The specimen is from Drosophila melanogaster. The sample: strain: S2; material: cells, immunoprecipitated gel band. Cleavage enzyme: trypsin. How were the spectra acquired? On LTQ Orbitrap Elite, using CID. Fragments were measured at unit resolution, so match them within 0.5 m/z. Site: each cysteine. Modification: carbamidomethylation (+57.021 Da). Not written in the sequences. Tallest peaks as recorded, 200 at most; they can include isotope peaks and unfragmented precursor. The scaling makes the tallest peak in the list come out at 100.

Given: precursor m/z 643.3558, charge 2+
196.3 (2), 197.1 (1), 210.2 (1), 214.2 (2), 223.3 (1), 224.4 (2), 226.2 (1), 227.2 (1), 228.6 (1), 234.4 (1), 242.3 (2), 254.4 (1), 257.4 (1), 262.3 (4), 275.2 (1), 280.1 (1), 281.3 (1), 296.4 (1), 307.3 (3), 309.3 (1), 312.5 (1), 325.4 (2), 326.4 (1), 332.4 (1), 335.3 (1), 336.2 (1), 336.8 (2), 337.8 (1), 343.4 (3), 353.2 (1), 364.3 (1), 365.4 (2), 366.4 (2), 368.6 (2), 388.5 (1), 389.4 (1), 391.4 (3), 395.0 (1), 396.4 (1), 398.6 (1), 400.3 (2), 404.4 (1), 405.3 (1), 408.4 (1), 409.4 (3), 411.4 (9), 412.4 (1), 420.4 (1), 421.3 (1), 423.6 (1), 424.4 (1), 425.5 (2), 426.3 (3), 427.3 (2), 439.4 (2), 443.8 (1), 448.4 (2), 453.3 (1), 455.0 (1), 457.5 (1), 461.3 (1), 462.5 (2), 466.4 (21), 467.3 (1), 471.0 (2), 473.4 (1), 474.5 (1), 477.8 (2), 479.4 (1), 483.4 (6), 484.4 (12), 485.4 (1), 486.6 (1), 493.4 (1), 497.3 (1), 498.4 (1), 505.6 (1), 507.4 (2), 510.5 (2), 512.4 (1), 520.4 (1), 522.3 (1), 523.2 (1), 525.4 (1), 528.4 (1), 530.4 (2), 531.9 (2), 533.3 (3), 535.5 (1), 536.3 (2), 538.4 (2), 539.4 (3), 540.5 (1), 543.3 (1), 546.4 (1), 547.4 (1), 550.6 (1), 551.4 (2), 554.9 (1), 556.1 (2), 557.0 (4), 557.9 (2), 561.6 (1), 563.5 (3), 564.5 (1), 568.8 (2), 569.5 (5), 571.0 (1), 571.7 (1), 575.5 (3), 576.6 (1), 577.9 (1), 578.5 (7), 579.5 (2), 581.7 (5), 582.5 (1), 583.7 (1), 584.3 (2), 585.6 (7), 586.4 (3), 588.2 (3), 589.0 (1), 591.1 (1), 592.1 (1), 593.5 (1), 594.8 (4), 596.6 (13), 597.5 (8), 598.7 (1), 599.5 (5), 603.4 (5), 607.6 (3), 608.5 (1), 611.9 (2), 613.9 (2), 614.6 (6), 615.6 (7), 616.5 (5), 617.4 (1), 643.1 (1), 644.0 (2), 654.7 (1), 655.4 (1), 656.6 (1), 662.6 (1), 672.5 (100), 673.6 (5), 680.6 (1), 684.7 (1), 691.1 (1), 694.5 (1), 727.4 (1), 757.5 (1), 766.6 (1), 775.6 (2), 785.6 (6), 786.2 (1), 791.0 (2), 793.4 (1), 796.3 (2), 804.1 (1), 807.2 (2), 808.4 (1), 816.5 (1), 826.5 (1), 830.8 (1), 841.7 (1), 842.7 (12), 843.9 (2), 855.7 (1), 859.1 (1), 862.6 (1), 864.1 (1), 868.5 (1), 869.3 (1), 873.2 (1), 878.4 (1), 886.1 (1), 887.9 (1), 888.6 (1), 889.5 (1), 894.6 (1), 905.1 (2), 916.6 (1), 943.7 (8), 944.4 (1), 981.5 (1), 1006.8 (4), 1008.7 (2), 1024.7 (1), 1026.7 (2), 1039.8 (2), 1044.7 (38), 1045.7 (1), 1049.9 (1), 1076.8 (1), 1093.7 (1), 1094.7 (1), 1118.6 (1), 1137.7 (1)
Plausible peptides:
  QITTGIPIAESR (high, 99%)
Mods: none
Theoretical neutral mass: 1284.7038 Da
Precursor error: -5.2 ppm
Backbone bonds with an ion: 9 of 11
Protein: Period circadian protein (per, P07663)
Location: 289-300
Precursor neutral mass: 1284.697 Da
Cleavage: one end was not made by the enzyme
Order taken from the database: Q1-I2, S11-R12
Labelled peaks:
262.3,y2
391.4,y3
462.5,y4
575.5,y5
672.5,y6
785.6,y7
842.7,y8
943.7,y9
1044.7,y10
343.4,b3
614.6,b6
224.4,b2-H2O
426.3,b4-H2O
483.4,b5-H2O
484.4,b5-NH3
596.6,b6-H2O
1006.8,b10-H2O
214.2,a2
485.4,b5-NH3 M+1
576.6,y5 M+1
673.6,y6 M+1
843.9,y8 M+1
1045.7,y10 M+1